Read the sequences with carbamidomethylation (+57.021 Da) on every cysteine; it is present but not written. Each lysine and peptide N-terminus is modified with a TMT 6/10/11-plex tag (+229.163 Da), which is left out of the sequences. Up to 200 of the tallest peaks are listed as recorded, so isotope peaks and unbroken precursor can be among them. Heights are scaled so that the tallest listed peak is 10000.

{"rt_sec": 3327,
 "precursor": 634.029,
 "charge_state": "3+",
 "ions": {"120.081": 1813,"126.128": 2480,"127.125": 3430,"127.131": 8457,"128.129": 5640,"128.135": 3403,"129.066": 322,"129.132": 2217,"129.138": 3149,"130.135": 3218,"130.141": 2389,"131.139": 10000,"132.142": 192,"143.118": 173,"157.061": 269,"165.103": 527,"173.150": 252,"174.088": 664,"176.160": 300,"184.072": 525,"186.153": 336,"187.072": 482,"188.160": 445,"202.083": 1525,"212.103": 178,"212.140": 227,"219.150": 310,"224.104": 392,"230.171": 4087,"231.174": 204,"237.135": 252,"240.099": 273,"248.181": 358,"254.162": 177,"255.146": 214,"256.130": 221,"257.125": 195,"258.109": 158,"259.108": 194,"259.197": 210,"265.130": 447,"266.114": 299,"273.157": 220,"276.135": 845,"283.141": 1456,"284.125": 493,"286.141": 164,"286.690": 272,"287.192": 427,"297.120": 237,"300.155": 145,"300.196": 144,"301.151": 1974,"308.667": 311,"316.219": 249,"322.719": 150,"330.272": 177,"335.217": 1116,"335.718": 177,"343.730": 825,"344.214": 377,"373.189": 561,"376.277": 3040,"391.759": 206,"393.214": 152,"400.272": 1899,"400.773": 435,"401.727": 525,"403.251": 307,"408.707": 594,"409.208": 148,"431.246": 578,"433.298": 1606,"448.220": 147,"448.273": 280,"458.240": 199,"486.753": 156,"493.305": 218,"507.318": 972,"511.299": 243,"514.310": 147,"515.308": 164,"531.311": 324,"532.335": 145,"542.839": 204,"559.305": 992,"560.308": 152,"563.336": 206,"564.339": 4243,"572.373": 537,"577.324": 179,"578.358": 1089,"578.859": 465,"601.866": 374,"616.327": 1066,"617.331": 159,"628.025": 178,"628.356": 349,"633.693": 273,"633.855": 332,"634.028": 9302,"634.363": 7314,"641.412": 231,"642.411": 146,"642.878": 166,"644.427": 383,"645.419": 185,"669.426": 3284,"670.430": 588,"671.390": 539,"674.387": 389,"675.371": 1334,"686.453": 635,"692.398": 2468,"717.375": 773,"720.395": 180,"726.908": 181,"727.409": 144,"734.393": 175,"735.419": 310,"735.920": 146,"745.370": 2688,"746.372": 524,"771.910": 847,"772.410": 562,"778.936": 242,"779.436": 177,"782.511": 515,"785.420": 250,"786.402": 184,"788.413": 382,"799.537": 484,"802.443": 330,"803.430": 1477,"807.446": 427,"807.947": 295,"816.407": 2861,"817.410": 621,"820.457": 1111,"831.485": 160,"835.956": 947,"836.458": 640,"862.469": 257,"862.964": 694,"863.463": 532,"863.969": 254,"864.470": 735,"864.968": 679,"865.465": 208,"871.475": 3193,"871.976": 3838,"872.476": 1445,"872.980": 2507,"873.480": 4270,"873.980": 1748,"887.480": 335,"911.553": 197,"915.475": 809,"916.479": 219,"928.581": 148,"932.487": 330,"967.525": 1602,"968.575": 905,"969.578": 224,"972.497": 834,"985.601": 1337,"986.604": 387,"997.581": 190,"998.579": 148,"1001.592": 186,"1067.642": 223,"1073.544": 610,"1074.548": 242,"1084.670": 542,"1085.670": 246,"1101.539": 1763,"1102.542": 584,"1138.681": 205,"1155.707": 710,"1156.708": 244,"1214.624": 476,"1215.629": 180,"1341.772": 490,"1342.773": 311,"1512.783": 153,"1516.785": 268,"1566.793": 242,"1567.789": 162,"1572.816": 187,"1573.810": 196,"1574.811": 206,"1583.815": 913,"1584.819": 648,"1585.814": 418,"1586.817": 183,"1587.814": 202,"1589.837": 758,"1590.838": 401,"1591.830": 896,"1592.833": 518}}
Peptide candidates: {"GGSQGEAVGELPRGK": "secure"}
Elemental formula: C75[13C]8H140N22[15N]2O26 | Share of listed intensity explained: 62% | Bonds covered: 13 of 14 | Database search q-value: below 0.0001 | Taxon: Mus musculus | Order not fixed by the main ion series: P12-R13
Ion assignments:
131.139 reporter ion
634.028 prec(3+)
127.131 reporter ion
634.363 prec(3+)+i
128.129 reporter ion
230.171 cleaved tag
127.125 reporter ion
128.135 reporter ion
669.426 y4-NH3
130.135 reporter ion
129.138 reporter ion
376.277 y1
816.407 b7
745.370 b6
126.128 reporter ion
130.141 reporter ion
129.132 reporter ion
400.272 y5(2+)
1101.539 b10
433.298 y2
985.601 y7
335.217 y4-NH3(2+)
578.358 y9(2+)
616.327 b5
559.305 b4
968.575 y7-NH3
972.497 b9
343.730 y4(2+)
915.475 b8
717.375 a6
1155.707 y9
686.453 y4
817.410 b7+i
1073.544 a10
670.430 y4-NH3+i
1102.542 b10+i
431.246 b3
1084.670 y8
671.390 y11(2+)
572.373 y3-NH3
746.372 b6+i
782.511 y5-NH3
1341.772 y11
799.537 y5
1214.624 b11
578.859 y9(2+)+i
400.773 y5(2+)+i
287.192 b1
807.446 y14(2+)
986.604 y7+i
788.413 a7
344.214 b2
628.356 prec-NH3(3+)
887.480 a8
531.311 a4
1342.773 y11+i
735.419 y12(2+)
403.251 a3
807.947 y14(2+)+i
240.099 internal GEA-H2O
286.690 y3-NH3(2+)
316.219 a2
1085.670 y8+i
1156.708 y9+i
778.936 y13(2+)
1074.548 a10+i
969.578 y7-NH3+i
1067.642 y8-NH3
916.479 b8+i
493.305 y7(2+)
259.197 a1
391.759 y5-NH3(2+)
1138.681 y9-NH3
542.839 y8(2+)
231.174 cleaved tag+i
911.553 y6-NH3
132.142 reporter ion+i
726.908 y12-NH3(2+)
1215.629 b11+i
628.025 prec-H2O(3+)
335.718 y4-NH3(2+)+i
779.436 y13(2+)+i
734.393 b13(2+)
642.878 y10(2+)
286.141 internal VGE
617.331 b5+i
258.109 internal GEA
560.308 b4+i
928.581 y6
735.920 y12(2+)+i
300.155 internal EAV
727.409 y12-NH3(2+)+i

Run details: Organism(s): Mus musculus. Triton X-100 insoluble spinal cord fraction, EasyPep trypsin/Lys-C digestion, TMT labelling, pooled, high-pH reversed-phase fractionation into 8 fractions, 135 min nanoLC gradient, Orbitrap Fusion Lumos, MS2 at 50k resolution. Digestion was done with trypsin. Spectrometer: Orbitrap Fusion Lumos.